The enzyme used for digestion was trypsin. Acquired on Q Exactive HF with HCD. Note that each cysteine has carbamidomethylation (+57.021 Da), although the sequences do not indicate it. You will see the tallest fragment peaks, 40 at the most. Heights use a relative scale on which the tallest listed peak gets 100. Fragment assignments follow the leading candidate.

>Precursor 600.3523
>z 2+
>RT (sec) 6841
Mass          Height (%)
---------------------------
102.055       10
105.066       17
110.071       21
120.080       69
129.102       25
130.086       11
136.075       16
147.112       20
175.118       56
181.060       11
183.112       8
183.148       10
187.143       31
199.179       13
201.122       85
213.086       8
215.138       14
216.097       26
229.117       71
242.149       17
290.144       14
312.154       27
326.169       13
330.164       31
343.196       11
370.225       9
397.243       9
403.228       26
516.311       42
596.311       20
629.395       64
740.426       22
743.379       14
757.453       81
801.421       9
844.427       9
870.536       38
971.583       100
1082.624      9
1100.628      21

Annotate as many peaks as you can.
971.583 -> y8, 201.122 -> a2, 757.453 -> y6, 229.117 -> b2, 629.395 -> y5, 175.118 -> y1, 516.311 -> y4, 870.536 -> y7, 330.164 -> b3, 187.143 -> internal TL-CO, 312.154 -> b3-H2O, 403.228 -> y3, 740.426 -> y6-NH3, 1100.628 -> y9, 242.149 -> internal LQ, 215.138 -> internal TL, 290.144 -> y2, 343.196 -> internal TLQ, 102.055 -> imm. E, 370.225 -> y6-H2O++, 1082.624 -> y9-H2O

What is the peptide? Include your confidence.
{"VETLQLLLDR": "99%"}

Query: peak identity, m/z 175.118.
Identity of m/z 175.118: y1 - the last residue (R), charge 1+.

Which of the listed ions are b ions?
b2 and b3.

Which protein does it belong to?
Probable starch synthase 4, chloroplastic/amyloplastic (SS4, Q0WVX5, Arabidopsis thaliana), residues 358 to 367 (not unique: other genes encoding it, 2).

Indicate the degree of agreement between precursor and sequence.
m/z calculated: 600.3533. Resulting error: -1.7 ppm.